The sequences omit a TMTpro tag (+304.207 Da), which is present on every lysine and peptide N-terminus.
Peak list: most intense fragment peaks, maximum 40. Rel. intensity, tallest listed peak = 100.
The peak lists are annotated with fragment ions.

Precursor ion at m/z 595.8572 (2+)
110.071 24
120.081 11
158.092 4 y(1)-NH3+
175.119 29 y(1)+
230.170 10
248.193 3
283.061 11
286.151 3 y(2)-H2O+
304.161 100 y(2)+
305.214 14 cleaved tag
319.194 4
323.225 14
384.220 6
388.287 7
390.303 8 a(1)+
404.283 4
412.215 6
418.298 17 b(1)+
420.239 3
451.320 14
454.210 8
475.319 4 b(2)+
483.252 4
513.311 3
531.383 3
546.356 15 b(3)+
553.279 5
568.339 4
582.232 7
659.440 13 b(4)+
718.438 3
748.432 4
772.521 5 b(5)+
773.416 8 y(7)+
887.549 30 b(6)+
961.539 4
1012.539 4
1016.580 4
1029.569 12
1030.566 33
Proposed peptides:
* LGALLDER (99%)
Mods: only the fixed ones; Precursor mass error: +0.6 ppm; Share of listed intensity explained: 54%; Bonds covered: 7 of 7; Precursor neutral mass: 1189.700 Da; Order taken from the database: none

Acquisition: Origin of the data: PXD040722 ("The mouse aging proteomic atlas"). Sampled organism(s): Mus musculus. Recorded for this sample: strain: C57BL/6J; genotype: wild type; mixed in run: ages 6, 15, 24 and 30 months. Peptides were produced with trypsin as the protease. Instrument for these spectra: Orbitrap Fusion Lumos.